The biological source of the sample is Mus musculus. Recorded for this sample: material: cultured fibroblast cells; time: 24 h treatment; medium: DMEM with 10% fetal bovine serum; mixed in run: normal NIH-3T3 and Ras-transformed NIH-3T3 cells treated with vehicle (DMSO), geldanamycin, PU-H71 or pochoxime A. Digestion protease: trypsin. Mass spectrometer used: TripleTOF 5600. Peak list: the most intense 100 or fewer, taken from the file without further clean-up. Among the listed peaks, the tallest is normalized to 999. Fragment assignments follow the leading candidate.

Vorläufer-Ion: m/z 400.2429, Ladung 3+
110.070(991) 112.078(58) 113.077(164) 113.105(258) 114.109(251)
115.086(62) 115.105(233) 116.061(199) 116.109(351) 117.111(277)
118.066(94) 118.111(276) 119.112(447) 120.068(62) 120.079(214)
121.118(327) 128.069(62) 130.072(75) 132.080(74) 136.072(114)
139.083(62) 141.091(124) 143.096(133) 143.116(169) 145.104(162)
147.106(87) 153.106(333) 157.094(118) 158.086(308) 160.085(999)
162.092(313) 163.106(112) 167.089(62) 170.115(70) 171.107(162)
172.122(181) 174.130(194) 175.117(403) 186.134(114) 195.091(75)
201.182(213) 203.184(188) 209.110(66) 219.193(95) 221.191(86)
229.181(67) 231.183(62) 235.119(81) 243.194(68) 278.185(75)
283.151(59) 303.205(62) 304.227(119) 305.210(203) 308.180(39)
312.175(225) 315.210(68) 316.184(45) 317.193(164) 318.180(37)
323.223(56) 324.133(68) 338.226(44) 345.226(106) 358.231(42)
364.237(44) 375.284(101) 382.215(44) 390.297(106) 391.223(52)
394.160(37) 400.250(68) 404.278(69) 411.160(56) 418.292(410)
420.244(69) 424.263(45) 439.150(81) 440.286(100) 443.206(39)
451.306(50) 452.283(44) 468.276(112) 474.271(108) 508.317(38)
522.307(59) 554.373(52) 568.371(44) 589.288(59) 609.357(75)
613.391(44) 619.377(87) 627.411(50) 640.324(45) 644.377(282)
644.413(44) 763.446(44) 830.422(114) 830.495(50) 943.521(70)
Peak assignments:
175.12 → y1
345.23 → y3
474.27 → y4
644.38 → y6
391.22 → y7²⁺
418.29 → b1
278.19 → b2²⁺
382.22 → y7-H2O²⁺
390.30 → a1
400.25 → parent³⁺
110.07 → imm(H)
113.11 → tag reporter
114.11 → tag reporter
115.11 → tag reporter
116.11 → tag reporter
117.11 → tag reporter
118.11 → tag reporter
119.11 → tag reporter
121.12 → tag reporter
Possible peptides:
#1 [+304.2054]-LHGLEGLR [0.95]
Chemical formula: C46[13C]7H91N16[15N]O14; Mass error: -5.7 ppm; Intensity explained: 36%; Species: Mus musculus; Measured neutral mass: 1197.707 Da